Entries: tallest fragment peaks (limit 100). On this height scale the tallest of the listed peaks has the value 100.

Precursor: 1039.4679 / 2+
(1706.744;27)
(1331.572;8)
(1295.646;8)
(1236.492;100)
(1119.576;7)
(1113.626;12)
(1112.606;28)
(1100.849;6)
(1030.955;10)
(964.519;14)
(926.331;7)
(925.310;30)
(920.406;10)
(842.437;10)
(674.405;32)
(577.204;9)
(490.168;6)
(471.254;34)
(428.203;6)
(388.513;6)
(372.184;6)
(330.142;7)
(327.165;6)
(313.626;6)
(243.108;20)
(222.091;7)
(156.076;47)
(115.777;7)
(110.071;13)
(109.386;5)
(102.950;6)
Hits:
1. LGSNPTSGKPTITC(cam)SSC(cam)SSH	probable
Chemical formula: C82H136N26O33S2 | Explained intensity: 64% | Protein match: Bactericidal permeability-increasing protein (BPI, P17213) | Species: Homo sapiens | Specificity: one end was not made by the enzyme | Residues whose order the peaks leave open: L1-N4, P5-K9, P10-I12, T13-S15
Explained peaks: 156.076 = y1; 243.108 = y2; 330.142 = y3; 490.168 = y4; 577.204 = y5; 925.310 = y8; 1236.492 = y11; 1706.744 = y16; 372.184 = b4; 842.437 = b9; 1030.955 = precursor-NH3++; 471.254 = internal-PTSGK; 110.071 = imm. H

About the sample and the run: Sample from Homo sapiens. Recorded for this sample: strain: peripheral blood mononuclear cells; material: whole cell lysate; extract: affinity pull-down on immobilised UNC0965 (biotinylated UNC0638). The enzyme used for digestion was trypsin. The data come from Q Exactive. Charge deconvolution was applied to those fragments whose charge was readable.